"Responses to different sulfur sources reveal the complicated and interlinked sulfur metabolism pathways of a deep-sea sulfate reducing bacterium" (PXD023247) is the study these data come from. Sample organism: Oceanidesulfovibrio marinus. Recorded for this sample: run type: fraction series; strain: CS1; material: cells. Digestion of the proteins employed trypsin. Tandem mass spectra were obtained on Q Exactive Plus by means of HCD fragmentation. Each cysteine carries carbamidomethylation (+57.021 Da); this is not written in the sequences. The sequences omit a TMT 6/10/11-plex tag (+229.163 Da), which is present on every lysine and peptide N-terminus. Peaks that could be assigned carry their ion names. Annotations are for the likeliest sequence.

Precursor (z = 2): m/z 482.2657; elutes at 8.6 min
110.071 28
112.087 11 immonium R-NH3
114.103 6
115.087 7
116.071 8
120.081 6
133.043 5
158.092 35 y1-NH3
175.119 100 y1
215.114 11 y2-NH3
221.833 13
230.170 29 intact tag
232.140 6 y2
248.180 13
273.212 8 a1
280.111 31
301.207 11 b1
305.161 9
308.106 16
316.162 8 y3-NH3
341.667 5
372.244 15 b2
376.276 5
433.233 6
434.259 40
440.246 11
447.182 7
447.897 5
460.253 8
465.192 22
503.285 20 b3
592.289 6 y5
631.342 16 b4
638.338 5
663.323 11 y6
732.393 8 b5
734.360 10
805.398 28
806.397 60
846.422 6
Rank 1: AAMQTGR (99%)
Modifications: only the fixed ones; Formula: C36[13C]4H71N12[15N]O12S; Calculated mass: 962.5170 Da; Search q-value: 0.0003; Neutral mass: 962.517 Da